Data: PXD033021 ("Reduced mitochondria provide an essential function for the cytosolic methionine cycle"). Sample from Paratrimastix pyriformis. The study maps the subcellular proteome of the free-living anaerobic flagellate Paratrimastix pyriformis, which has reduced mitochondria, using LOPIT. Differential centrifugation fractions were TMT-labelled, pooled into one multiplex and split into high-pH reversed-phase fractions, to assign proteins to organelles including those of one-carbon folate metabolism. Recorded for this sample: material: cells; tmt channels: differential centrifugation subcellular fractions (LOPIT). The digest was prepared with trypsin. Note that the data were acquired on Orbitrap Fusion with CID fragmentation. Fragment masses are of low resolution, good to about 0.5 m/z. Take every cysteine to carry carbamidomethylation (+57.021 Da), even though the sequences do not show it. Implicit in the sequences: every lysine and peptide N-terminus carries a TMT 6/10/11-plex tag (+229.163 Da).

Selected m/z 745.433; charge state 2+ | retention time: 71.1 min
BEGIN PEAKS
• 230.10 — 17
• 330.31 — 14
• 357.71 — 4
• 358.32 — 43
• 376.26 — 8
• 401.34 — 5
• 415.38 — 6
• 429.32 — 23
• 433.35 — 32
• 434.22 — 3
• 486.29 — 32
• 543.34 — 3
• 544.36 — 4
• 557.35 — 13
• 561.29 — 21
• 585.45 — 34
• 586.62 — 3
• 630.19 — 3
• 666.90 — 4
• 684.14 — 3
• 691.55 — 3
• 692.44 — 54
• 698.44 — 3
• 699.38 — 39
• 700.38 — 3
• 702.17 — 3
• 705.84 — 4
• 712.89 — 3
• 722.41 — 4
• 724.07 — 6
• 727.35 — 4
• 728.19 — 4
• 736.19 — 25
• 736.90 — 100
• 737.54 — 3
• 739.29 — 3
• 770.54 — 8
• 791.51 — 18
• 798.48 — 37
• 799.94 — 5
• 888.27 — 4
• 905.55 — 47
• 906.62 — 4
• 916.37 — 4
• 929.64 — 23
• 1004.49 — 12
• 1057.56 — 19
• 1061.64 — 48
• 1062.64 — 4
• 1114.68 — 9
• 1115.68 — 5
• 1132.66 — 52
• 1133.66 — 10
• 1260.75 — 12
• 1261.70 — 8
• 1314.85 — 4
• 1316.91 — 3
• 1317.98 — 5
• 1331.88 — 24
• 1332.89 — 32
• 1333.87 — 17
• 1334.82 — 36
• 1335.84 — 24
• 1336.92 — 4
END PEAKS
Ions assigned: 330.31 = a1 | 358.32 = b1 or y1-H2O | 376.26 = y1 | 401.34 = a2 | 415.38 = y2-H2O | 429.32 = b2 | 433.35 = y2 | 434.22 = y2 isotope | 486.29 = b3 | 543.34 = y3-H2O | 544.36 = y3-NH3 | 557.35 = a4 | 561.29 = y3 | 585.45 = b4 | 586.62 = b4 isotope | 692.44 = y4 | 699.38 = b5 | 700.38 = b5 isotope | 736.90 = p-H2O^2 | 770.54 = a6 | 791.51 = y5 | 798.48 = b6 | 905.55 = y6 | 906.62 = y6 isotope | 929.64 = b7 | 1004.49 = y7 | 1057.56 = b8 | 1061.64 = y8 | 1062.64 = y8 isotope | 1114.68 = b9 | 1132.66 = y9 | 1133.66 = y9 isotope
Best match: QAGVNVMQGK
Confidence: 99%
Modifications: only the fixed ones
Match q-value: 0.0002
Protein match: Oxysterol-binding protein 9 (PAPYR_4376, A0ABQ8USB9)
Observed mass: 1488.851 Da
Stretches of unproven order: none